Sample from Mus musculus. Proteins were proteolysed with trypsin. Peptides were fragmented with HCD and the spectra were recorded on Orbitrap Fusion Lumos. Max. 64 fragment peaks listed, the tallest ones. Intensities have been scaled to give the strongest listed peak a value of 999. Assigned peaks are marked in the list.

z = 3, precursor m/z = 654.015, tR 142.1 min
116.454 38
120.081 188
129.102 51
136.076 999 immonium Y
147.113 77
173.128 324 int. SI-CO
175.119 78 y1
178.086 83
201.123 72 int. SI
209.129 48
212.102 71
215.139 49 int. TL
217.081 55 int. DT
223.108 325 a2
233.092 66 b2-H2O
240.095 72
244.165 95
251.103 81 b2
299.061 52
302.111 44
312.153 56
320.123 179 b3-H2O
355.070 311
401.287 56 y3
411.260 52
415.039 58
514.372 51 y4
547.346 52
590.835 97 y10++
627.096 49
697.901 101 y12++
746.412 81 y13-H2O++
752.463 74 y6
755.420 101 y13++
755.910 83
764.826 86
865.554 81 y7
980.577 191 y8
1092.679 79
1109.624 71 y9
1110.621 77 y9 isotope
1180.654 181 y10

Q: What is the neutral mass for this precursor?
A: 1959.023 Da, calculated as (m/z − 1.00728) × 3.

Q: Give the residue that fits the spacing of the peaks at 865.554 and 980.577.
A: That is a gap of 115.023, so it matches aspartate (D) (residue mass 115.027).

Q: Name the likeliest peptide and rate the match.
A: YSSIDTLAEDLTHLLIR, probability 99%

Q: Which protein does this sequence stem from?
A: Mitoguardin 1 (Miga1, Q4QQM5), residues 546 to 562.

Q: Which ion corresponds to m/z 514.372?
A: The identity of the m/z 514.372 peak is y4: the last 4 residues (LLIR), charge 1+.

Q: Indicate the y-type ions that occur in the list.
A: y1, y3, y4, y6, y7, y8, y9, y10, y12 and y13.

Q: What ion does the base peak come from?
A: m/z 136.076 is due to immonium Y, that is, the immonium ion of tyrosine.